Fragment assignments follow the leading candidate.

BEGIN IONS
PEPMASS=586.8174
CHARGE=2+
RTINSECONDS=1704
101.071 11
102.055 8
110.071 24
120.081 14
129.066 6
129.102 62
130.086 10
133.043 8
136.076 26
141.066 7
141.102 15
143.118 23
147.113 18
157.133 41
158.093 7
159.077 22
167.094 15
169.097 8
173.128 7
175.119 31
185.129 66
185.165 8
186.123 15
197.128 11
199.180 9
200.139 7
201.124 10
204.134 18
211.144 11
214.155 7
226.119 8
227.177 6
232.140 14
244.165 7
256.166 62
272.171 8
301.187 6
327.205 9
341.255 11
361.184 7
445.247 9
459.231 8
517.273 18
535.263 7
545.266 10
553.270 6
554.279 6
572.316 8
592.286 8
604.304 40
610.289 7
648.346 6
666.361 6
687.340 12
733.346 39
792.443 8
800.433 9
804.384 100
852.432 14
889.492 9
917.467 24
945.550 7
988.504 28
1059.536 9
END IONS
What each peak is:
ion	m/z
imm. E	102.055
a2	157.133
y1-NH3	158.093
y1	175.119
b2	185.129
b3	256.166
internal-AAIA	327.205
y2	361.184
y4	517.273
y5	604.304
y6	733.346
y7	804.384
y8	917.467
y9	988.504
y10	1059.536
Peptide candidates: {"LAAIAESGVE(cam)R": 0.75}
Neutral mass: 1171.620 Da

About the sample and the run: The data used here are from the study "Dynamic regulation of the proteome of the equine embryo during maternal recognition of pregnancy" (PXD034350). The specimen is from Equus caballus. The sample: material: embryo (conceptus). The digest was prepared with trypsin. Mass spectrometer Q Exactive HF, fragmentation HCD.